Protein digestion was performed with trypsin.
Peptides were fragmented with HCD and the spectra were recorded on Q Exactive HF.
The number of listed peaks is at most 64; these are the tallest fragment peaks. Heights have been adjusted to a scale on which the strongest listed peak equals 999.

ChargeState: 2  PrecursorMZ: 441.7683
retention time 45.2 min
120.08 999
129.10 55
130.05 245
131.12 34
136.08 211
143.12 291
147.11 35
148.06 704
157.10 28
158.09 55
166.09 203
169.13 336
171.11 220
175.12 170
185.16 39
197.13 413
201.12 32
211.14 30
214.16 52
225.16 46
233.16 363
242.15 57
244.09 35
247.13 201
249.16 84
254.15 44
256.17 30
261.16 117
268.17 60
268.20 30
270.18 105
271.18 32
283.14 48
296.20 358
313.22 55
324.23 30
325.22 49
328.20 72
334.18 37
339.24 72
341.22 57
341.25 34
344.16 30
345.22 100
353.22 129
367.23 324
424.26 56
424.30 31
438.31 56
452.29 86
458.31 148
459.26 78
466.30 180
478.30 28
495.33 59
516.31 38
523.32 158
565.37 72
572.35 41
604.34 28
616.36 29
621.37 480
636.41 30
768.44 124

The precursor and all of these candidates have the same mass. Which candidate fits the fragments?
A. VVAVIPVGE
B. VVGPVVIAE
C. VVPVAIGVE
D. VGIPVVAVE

VGIPVVAVE, labeled D.

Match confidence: 99%
Fragment ions: y(1) at 148.06, internal-PVV at 296.20, b(4) at 367.23, y(1)-H2O at 130.05, y(2) at 247.13, b(5) at 466.30, b(3) at 270.18, a(4) at 339.24, b(6) at 565.37, internal-GIP at 268.17, a(5) at 438.31, a(2) at 129.10, b(7) at 636.41, b(2) at 157.10